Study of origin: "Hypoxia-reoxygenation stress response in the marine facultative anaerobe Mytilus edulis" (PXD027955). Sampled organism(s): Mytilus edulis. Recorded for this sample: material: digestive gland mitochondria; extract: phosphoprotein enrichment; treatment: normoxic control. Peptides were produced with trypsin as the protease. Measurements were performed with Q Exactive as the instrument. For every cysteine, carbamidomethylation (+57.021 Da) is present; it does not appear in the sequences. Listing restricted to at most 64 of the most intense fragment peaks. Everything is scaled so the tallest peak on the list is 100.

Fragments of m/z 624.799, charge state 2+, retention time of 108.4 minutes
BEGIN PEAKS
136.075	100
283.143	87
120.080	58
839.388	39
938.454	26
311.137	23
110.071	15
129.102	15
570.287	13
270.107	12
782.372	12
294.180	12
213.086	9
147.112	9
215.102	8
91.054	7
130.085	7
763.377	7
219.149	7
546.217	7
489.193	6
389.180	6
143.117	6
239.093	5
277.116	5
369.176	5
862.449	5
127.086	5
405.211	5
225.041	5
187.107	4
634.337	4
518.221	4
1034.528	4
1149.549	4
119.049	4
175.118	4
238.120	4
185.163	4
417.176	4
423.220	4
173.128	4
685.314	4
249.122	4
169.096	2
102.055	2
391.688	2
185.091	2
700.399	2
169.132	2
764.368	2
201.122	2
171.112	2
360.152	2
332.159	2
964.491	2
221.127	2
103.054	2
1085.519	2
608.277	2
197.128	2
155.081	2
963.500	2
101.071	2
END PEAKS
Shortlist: {"YFVGPDFEFK": 0.99}
PTMs: none
Molecular formula: C63H81N11O16
Explained intensity: 77%
Precursor neutral mass: 1247.583 Da
Matched peaks:
  102.06 E immonium
  120.08 F immonium
  127.09 int(GP-CO)
  129.10 y1-H2O
  130.09 y1-NH3
  136.08 Y immonium
  147.11 y1
  155.08 int(GP)
  185.09 int(PD-CO)
  213.09 int(PD)
  249.12 int(FE-CO)
  270.11 int(GPD)
  277.12 int(FE)
  283.14 a2
  294.18 y2
  311.14 b2
  360.15 int(PDF)
  369.18 int(VGPD)
  391.69 y6^2
  405.21 y3-H2O
  417.18 int(GPDF)
  423.22 y3
  489.19 int(PDFE)
  570.29 y4
  685.31 y5
  764.37 y6-H2O
  782.37 y6
  839.39 y7
  938.45 y8
  1085.52 y9